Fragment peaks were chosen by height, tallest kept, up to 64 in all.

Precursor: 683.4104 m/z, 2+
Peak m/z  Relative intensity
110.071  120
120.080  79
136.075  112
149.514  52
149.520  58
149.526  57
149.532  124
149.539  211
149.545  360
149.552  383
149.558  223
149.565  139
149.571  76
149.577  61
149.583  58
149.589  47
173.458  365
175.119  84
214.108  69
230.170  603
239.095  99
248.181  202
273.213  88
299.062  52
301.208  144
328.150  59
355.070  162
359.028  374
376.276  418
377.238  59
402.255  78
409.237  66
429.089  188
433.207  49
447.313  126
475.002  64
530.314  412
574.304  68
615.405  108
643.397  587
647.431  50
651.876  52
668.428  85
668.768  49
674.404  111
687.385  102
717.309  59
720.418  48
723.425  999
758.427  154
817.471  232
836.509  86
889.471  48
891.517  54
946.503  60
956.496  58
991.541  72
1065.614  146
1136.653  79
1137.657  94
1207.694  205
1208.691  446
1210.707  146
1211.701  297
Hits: {"[+229.1629]-ATQIPSYK[+229.1629]": "98%"}
Chemical formula: C57[13C]8H106N12[15N]2O17 | Calculated mass: 1364.8069 Da | Share of listed intensity explained: 37% | Bond coverage: 5 of 7 | Source protein: Prostatic acid phosphatase (ACP3, P15309) | Residues: 274-281 | Taxon: Homo sapiens
Labelled peaks:
376.276	y1
723.425	y4
836.509	y5
1065.614	y7
301.208	b1
402.255	b2
530.314	b3
643.397	b4
273.213	a1
615.405	a4
674.404	p-H2O++
136.075	Y immonium
230.170	intact tag

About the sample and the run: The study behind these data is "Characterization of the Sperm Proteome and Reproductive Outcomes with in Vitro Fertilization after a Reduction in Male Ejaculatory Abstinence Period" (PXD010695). The sample under study is from Homo sapiens. Recorded for this sample: material: sperm from semen; clinical group: normal. Proteins were subjected to digestion with trypsin. Instrument used: Orbitrap Fusion. Fragmentation used: HCD.